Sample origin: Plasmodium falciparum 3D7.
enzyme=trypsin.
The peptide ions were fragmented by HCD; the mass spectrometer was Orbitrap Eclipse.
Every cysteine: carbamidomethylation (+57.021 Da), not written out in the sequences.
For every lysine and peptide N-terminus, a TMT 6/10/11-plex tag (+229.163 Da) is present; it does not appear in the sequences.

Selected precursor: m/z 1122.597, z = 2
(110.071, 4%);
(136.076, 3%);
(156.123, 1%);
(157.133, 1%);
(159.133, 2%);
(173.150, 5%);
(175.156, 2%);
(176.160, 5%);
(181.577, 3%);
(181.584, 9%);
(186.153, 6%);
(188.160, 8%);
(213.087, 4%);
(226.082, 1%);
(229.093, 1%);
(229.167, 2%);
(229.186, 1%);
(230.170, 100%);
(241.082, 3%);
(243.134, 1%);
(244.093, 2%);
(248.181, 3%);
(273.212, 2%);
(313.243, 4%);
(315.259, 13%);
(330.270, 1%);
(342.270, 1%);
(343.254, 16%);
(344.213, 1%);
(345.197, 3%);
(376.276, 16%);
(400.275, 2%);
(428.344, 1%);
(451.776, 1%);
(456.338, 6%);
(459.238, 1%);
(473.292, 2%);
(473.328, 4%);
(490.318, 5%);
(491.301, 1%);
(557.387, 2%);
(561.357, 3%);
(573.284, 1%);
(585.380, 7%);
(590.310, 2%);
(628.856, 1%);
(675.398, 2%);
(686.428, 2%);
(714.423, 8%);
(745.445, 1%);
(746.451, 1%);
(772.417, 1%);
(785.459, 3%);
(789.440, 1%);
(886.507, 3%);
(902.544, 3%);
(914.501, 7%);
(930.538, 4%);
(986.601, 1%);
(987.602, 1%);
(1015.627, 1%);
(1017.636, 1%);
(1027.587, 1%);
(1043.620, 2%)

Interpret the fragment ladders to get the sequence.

Neutral mass 2243.179 Da (precursor m/z 1122.597, 2+).

Starting from water plus a proton (19.018), the y series reads from the C-terminus:
y1 376.276: +357.258 = K(+229.16)
y2 490.318: +114.042 = N
y3 561.357: +71.039 = A
y4 675.398: +114.041 = N
y5 789.440: +114.042 = N
From the last y ion to the whole peptide (MH+): 1454.75 = an unread stretch

b ions read from the N-terminal end; the starting point is a proton (1.007):
b1 343.254: +342.247 = L/I with the terminal +229.16
b2 456.338: +113.084 = L/I
b3 585.380: +129.042 = E
b4 714.423: +129.043 = E
b5 785.459: +71.036 = A
b6 914.501: +129.042 = E
b7 1027.587: +113.086 = L/I

The complement of y 789.440 lies 428.17 from b 1027.587: an unread stretch

Partial sequence: LLEEAEL<428.17>NNANK. I and L are not distinguished.

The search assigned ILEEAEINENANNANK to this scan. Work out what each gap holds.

The gap of 428.17 is NENA, calculated 428.166.
Its calculated mass is 2243.180 Da, and the precursor gives 2243.179.

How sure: confident, 99%
Peak annotations: 230.17 [cleaved tag], 315.26 [a1], 343.25 [b1], 376.28 [y1], 428.34 [a2], 456.34 [b2], 473.29 [y2-NH3], 490.32 [y2], 557.39 [a3], 561.36 [y3], 585.38 [b3], 675.40 [y4], 686.43 [a4], 714.42 [b4], 772.42 [y5-NH3], 785.46 [b5], 789.44 [y5], 886.51 [a6], 914.50 [b6], 1027.59 [b7]